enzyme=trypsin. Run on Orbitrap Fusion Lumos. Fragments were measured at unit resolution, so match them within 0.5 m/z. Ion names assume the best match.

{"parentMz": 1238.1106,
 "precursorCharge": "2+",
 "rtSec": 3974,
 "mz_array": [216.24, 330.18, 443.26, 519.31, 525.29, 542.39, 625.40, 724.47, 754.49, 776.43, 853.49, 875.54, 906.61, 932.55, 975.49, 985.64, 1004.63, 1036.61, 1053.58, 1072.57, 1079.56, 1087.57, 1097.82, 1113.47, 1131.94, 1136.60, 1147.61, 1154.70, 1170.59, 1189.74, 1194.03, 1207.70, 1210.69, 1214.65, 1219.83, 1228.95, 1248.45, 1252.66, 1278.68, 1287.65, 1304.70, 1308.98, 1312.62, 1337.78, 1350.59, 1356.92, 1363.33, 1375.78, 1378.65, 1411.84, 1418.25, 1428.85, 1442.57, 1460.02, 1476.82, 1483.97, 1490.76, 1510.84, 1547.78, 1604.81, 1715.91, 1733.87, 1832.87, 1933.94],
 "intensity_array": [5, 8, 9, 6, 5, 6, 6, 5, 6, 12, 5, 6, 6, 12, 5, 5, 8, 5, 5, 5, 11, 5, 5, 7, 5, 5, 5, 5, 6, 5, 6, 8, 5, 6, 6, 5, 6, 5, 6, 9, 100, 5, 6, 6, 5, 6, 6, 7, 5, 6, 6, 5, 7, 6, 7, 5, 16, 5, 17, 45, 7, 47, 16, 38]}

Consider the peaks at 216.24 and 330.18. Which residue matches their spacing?
The spacing comes out at 113.94. That corresponds to asparagine (N), residue mass 114.04.

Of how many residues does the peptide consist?
Its length is 23 residues.

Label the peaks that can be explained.
| m/z | ion |
|---|---|
| 519.31 | y4 |
| 776.43 | y7 +GAE |
| 875.54 | y8 +V |
| 932.55 | y9 +G |
| 1079.56 | y10 +F |
| 1207.70 | y11 +Q |
| 1304.70 | y12 +P |
| 1490.76 | y13 +W |
| 1547.78 | y14 +G |
| 1604.81 | y15 +G |
| 1733.87 | y16 +E |
| 1832.87 | y17 +V |
| 1933.94 | y18 +T |
| 216.24 | b2 +TN |
| 330.18 | b3 +N |
| 443.26 | b4 +L |
| 542.39 | b5 +V |
| 985.64 | b10 |
| 1189.74 | y11-18 |
| 1287.65 | y12-17 |
| 1715.91 | y16-18 |
| 525.29 | b5-17 |
| 625.40 | b6-18 |
| 724.47 | b7-18 |
| 853.49 | b8-18 |
| 1154.70 | b11-17 |
| 1378.65 | b13-18 |

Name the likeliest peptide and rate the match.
{"TNNLVTVEGGWPQFGVGAEIC(cam)AR": "confident"}